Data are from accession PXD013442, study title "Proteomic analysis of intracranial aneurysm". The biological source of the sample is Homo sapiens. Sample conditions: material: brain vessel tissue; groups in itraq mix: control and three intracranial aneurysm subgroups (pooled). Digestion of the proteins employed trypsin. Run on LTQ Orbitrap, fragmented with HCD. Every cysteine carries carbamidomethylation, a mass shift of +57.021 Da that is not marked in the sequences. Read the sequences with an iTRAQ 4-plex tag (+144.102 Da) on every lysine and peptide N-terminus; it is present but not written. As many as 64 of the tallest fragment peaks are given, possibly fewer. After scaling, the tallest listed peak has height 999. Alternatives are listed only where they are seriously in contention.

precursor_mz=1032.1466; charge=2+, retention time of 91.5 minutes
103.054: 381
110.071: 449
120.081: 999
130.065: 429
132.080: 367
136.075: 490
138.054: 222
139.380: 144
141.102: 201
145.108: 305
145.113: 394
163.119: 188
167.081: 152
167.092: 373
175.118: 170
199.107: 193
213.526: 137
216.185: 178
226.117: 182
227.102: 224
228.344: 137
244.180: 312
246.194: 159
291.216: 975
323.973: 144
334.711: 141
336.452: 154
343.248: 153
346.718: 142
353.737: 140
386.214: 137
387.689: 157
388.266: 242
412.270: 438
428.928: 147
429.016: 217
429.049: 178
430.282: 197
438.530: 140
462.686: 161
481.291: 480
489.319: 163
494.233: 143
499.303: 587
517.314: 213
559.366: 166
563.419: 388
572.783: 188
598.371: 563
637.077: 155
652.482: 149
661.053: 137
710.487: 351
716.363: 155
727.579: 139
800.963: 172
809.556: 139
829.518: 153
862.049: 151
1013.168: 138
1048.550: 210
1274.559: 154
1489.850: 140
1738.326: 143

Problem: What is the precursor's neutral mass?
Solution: Neutral mass: 2062.279 Da; formula: (m/z − 1.00728) × 2.

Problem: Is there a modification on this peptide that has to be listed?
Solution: No.

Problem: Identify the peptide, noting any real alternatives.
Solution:
  VVSSVLQLGNIVFKK, 99%

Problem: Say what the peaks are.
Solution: 120.081 -> imm. F, 291.216 -> y1, 499.303 -> b4-H2O, 598.371 -> b5-H2O, 412.270 -> b3-H2O, 563.419 -> y2, 710.487 -> y3, 244.180 -> b1, 517.314 -> b4, 430.282 -> b3, 216.185 -> a1, 489.319 -> a4, 343.248 -> b2, 809.556 -> y4

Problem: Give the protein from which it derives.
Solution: Myosin-11 (MYH11, P35749), residues 349 to 363.

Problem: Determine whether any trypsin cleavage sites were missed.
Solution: Cleavage was missed after K14, for a total of 1.

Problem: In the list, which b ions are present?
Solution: b1, b2, b3 and b4.